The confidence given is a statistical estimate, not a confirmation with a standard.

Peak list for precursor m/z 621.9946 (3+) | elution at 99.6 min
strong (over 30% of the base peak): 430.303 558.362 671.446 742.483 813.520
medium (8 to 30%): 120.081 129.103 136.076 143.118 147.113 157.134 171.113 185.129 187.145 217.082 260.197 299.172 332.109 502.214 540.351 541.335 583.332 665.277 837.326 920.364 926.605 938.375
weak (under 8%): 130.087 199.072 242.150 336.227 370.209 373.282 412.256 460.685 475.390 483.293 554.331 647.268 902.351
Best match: VASEDYGDTLAAIQGLLK - 99%
PTMs: none; Calculated mass: 1862.9626 Da; Error: -0.3 ppm; Intensity explained: 91%; Bond coverage: 13 of 17; Precursor neutral mass: 1862.962 Da; Order not shown by the fragments: V1-A2, S3-D5, G7-D8
Fragment ions:
147.113: y1
260.197: y2
373.282: y3
187.145: y3++
430.303: y4
558.362: y5
671.446: y6
336.227: y6++
742.483: y7
813.520: y8
926.605: y9
171.113: b2
502.214: b5
665.277: b6
837.326: b8
938.375: b9
129.103: y1-H2O
130.087: y1-NH3
541.335: y5-NH3
647.268: b6-H2O
920.364: b9-H2O
143.118: a2
157.134: internal-LA-CO
185.129: internal-LA
199.072: internal-SE-H2O
217.082: internal-SE
242.150: internal-IQ
299.172: internal-IQG
332.109: internal-SED
370.209: internal-AIQG
412.256: internal-IQGL
136.076: imm. Y

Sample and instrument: Organism(s): Homo sapiens. For these spectra the fragmentation method was HCD.